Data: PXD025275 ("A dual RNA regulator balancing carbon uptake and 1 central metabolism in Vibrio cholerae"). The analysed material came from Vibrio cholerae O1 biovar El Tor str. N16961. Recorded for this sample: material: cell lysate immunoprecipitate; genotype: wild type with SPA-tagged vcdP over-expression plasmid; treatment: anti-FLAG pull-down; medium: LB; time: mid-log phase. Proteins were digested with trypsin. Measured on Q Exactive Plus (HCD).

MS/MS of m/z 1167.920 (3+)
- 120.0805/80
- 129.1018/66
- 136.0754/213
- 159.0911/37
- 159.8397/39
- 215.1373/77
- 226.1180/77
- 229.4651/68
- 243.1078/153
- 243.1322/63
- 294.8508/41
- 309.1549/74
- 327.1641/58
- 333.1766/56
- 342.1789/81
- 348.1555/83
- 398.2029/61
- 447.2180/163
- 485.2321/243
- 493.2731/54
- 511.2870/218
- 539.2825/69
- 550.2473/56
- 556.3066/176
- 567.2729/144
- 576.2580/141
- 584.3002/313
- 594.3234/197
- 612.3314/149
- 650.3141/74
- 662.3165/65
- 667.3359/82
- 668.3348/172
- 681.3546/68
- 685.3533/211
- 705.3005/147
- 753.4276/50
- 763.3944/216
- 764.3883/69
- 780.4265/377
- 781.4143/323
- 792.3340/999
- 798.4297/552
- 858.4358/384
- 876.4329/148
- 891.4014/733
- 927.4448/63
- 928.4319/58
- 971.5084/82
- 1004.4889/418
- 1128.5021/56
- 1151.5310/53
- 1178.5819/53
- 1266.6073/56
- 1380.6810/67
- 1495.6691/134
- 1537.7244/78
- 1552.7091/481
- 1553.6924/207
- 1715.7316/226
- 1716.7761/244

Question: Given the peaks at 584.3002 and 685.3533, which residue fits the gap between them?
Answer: The separation is 101.0531, consistent with threonine (T) at residue mass 101.0477.

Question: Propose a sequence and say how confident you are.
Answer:
1. LENQVTLPQTAITYTLYGDNVYIVSEENGEK: 99%

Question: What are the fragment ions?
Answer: {"y3": 333.1766, "y4": 447.2180, "y5": 576.2580, "y6": 705.3005, "y7": 792.3340, "y8": 891.4014, "y9": 1004.4889, "y11": 1266.6073, "y13": 1495.6691, "y14": 1552.7091, "b2": 243.1322, "b4": 485.2321, "b5": 584.3002, "b6": 685.3533, "b7": 798.4297, "y1-H2O": 129.1018, "b5-NH3": 567.2729, "b6-H2O": 667.3359, "b7-H2O": 780.4265, "b7-NH3": 781.4143, "a2": 215.1373, "a5": 556.3066, "internal PQ": 226.1180, "internal NQ": 243.1078, "internal PQT-H2O": 309.1549, "internal PQT": 327.1641, "internal PQTA": 398.2029, "internal PQTAI": 511.2870, "internal PQTAIT": 612.3314, "imm Y": 136.0754}